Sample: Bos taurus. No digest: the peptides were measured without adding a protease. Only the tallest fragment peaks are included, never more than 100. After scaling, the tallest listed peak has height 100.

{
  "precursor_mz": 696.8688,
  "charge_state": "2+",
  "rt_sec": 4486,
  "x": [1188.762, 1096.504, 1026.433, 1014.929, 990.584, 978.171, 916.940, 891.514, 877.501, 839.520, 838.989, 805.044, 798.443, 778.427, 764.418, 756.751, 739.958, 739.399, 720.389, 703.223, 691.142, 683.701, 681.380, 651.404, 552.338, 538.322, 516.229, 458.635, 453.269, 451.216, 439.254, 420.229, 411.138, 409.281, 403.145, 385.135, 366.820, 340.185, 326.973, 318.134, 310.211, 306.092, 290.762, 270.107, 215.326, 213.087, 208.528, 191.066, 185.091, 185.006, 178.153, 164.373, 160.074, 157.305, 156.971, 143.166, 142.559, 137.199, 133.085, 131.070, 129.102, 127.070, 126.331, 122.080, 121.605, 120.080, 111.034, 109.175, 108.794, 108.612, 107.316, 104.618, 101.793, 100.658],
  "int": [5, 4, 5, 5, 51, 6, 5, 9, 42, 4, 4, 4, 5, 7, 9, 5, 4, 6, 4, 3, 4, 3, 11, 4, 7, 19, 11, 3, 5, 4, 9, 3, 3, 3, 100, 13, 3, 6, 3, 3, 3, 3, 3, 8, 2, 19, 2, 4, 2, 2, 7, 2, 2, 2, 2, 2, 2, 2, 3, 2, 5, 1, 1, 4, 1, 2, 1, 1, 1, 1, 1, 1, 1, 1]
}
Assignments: 191.066 [y2 +GD], 306.092 [y3 +D], 403.145 [y4 +P], 516.229 [y5 +L], 310.211 [b3 +VPI], 409.281 [b4 +V], 538.322 [b5 +E], 764.418 [b7 +PE], 877.501 [b8 +I], 990.584 [b9 +L], 385.135 [y4-H2O], 185.091 [internal PD-CO], 213.087 [internal PD], 270.107 [internal PDG], 340.185 [internal PEI], 439.254 [internal PIVE], 453.269 [internal PEIL]
Putative peptide: VPIVEPEILPDGD
Match probability: 99%
Modifications: none
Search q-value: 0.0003
Observed mass: 1391.723 Da
Order not fixed by the main ion series: V1-I3, P6-E7, G12-D13